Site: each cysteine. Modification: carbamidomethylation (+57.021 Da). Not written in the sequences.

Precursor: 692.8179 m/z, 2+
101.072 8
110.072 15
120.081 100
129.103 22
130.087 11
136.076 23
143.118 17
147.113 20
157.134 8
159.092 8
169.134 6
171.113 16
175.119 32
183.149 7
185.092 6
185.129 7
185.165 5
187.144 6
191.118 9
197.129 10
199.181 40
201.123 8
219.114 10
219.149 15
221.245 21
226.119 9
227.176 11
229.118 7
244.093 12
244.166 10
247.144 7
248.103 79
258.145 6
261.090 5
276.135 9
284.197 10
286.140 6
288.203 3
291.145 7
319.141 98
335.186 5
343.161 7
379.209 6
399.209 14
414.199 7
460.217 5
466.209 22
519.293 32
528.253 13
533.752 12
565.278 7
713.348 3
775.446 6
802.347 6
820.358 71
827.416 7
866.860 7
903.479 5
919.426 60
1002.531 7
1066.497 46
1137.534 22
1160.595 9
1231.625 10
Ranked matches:
  [+43.0058]-GFAFVEYESHR, high, 99%
Mods: carbamylation on the N-terminus; Calculated monoisotopic mass: 1383.6208 Da; Error: +0.3 ppm; Explained intensity: 63%; Bonds covered: 7 of 10; Precursor neutral mass: 1383.621 Da
Marked peaks: 110.072 H immonium | 120.081 F immonium | 136.076 Y immonium | 175.119 y_1 | 191.118 internal FA-CO | 201.123 internal VE-CO | 219.114 internal FA | 219.149 internal FV-CO | 229.118 internal VE | 247.144 internal FV | 248.103 b_2 | 291.145 a_3 | 319.141 b_3 | 399.209 y_3 | 460.217 y_7(2+) | 466.209 b_4 | 528.253 y_4 | 533.752 y_8(2+) | 565.278 b_5 | 802.347 y_6-H2O | 820.358 y_6 | 919.426 y_7 | 1066.497 y_8 | 1137.534 y_9

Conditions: Sampled organism(s): Homo sapiens. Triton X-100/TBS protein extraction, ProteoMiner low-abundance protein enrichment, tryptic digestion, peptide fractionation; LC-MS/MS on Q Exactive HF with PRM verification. Sample details: material: kidney tissue; method: LC-MS/MS, Q Exactive HF. The proteins were cleaved with trypsin. Fragmentation was done with HCD.